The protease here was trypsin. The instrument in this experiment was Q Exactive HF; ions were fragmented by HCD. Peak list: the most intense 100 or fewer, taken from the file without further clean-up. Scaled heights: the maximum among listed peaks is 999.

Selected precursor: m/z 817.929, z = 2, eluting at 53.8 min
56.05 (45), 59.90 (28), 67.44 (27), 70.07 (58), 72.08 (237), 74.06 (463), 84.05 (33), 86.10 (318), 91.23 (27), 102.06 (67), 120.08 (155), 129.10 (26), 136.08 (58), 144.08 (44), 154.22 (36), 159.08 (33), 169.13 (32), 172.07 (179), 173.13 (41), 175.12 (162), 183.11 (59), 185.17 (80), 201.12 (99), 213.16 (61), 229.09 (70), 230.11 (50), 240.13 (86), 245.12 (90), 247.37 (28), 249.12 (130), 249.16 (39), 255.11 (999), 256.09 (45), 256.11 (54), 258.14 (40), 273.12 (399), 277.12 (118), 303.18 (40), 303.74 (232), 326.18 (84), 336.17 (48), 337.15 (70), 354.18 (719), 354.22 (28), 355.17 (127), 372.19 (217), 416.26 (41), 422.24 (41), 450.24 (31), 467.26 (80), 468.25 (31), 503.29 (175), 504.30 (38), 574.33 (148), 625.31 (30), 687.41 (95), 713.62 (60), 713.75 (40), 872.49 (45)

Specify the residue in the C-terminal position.
R (arginine).

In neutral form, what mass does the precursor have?
Subtract 1.00728 from the m/z and multiply the result by 2: 1633.843 Da.

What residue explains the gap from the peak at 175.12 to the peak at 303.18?
Gap: 128.06 | Match: glutamine (Q) | Residue mass: 128.06

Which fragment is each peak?
175.12 y1 +R | 303.18 y2 +Q | 416.26 y3 +L | 503.29 y4 +S | 574.33 y5 +A | 687.41 y6 +L | 872.49 y8 +GQ | 172.07 b2 +NG | 273.12 b3 +T | 372.19 b4 +V | 255.11 b3-H2O | 256.09 b3-NH3 | 354.18 b4-H2O | 355.17 b4-NH3 | 467.26 b5-H2O | 144.08 a2 | 245.12 a3 | 159.08 int GT | 173.13 int TV-CO | 183.11 int TV-H2O | 185.17 int VI-CO | 201.12 int TV | 213.16 int VI | 240.13 int GTV-H2O | 258.14 int GTV | 72.08 Imm-V | 74.06 Imm-T | 84.05 Imm-Q-NH3 | 86.10 Imm-L/I | 136.08 Imm-Y | 256.11 b3-H2O 13C | 504.30 y4 13C

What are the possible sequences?
NGTVIYDGQLASLQR, near certain, 99%